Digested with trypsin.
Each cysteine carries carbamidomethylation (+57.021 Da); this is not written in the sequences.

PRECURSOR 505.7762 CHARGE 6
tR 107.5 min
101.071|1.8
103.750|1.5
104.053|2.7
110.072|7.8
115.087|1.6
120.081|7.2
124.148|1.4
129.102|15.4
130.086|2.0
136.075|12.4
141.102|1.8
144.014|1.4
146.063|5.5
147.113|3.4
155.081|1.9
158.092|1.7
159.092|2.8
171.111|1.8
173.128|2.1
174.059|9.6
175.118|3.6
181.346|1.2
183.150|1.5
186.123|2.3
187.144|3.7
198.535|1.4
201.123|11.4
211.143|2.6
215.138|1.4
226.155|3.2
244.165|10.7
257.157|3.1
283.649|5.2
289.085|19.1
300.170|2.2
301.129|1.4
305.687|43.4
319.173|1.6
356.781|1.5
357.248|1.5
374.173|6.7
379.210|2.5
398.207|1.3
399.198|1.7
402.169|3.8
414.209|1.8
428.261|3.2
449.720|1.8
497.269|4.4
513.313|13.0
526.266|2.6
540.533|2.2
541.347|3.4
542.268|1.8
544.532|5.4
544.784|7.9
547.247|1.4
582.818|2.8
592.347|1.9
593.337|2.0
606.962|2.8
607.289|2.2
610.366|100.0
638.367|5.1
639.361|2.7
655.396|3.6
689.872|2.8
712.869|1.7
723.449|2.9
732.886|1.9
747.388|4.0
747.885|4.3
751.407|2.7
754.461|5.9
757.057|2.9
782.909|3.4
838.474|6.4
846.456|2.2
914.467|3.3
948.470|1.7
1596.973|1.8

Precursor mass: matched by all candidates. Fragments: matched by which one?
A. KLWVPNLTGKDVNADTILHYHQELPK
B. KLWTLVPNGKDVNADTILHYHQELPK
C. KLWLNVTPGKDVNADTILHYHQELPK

The answer is C.

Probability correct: 0.99
Labelled peaks:
- 129.10: y(1)-H2O
- 136.08: Imm-Y
- 244.17: y(2)
- 110.07: Imm-H
- 838.47: b(7)-NH3
- 754.46: b(6)
- 638.37: b(5)-NH3
- 497.27: int. PGKDV
- 747.89: y(12)++ iso1
- 747.39: y(12)++
- 655.40: b(5)
- 147.11: y(1)
- 541.35: b(4)
- 782.91: y(13)++
- 914.47: y(7)
- 428.26: b(3)
- 226.16: y(2)-H2O
- 582.82: y(9)++
- 159.09: Imm-W
- 689.87: y(11)++
- 751.41: y(6)
- 639.36: y(10)++
- 526.27: y(8)++
- 130.09: y(1)-NH3
- 101.07: Imm-Q
- 414.21: int. WLN
- 357.25: y(3)